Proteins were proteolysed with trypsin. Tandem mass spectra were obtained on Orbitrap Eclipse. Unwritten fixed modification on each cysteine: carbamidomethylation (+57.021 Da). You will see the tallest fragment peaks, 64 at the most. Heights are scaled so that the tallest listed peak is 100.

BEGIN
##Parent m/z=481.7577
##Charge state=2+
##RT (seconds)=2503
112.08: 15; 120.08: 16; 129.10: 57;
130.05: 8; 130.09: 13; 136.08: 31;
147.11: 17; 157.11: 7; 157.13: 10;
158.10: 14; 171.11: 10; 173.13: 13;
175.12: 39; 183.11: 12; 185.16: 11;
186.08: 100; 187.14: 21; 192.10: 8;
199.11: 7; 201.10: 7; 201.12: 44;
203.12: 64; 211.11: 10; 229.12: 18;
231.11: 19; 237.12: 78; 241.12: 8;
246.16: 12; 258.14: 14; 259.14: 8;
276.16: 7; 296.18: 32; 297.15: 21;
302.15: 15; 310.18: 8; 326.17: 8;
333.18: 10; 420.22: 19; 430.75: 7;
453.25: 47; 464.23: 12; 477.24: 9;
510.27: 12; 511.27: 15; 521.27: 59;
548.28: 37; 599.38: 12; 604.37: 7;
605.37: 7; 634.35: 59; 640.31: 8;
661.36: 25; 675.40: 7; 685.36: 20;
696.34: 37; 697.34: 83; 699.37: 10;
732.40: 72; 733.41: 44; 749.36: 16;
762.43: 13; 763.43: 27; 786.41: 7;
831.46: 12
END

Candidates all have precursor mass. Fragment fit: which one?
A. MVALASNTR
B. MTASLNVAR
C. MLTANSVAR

Answer: A
Matched b and y ions by option: 8 for A, 3 for B and 3 for C.

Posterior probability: 99%
Annotated peaks:
175.12 → y(1)
477.24 → y(4)
548.28 → y(5)
661.36 → y(6)
732.40 → y(7)
831.46 → y(8)
231.11 → b(2)
302.15 → b(3)
157.11 → y(1)-H2O
203.12 → a(2)